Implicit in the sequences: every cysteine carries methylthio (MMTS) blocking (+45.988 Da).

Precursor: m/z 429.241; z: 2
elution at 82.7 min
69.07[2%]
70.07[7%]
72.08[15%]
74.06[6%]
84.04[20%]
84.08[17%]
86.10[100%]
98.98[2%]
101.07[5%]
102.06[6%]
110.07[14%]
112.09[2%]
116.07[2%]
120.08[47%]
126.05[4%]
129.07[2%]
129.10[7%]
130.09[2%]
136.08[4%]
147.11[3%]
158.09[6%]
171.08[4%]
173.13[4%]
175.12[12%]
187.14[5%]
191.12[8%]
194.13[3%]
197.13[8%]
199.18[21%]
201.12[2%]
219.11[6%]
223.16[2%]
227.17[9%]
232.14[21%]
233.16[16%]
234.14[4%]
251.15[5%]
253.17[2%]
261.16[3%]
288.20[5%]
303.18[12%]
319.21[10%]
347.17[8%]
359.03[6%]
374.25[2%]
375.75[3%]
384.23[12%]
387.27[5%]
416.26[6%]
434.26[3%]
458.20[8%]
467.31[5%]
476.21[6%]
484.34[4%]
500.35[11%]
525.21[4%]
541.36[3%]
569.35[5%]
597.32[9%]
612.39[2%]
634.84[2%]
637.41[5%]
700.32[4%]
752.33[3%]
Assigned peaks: 147.11 [y1]; 234.14 [y2]; 434.26 [y4]; 597.32 [y5]; 261.16 [b2]; 129.10 [y1-H2O]; 130.09 [y1-NH3]; 233.16 [a2]; 84.08 [imm(K-NH3)]; 86.10 [imm(L/I)]; 120.08 [imm(F)]; 136.08 [imm(Y)]
Leading candidate: FIYSLSK
Match confidence: 0.95
Could also be: none close
PTMs: none
Theoretical neutral mass: 856.4695 Da
Matched intensity: 39%
Bonds covered: 4 of 6
Precursor neutral mass: 856.467 Da
Order not shown by the fragments: F1-I2, S4-L5

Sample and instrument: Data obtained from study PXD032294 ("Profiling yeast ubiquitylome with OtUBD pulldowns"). Sample organism: Saccharomyces cerevisiae. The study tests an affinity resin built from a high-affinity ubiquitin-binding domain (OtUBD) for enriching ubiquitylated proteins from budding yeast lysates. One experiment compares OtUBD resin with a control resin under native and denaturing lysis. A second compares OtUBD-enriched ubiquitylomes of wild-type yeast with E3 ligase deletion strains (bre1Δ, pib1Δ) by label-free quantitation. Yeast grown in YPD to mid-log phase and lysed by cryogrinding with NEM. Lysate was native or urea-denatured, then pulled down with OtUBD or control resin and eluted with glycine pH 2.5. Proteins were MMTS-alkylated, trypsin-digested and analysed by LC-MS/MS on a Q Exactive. Experimental condition: material: whole cell lysate, affinity pulldown eluate; medium: YPD; time: mid-exponential phase. Peptides were produced with trypsin as the protease. Mass spectrometer: Q Exactive.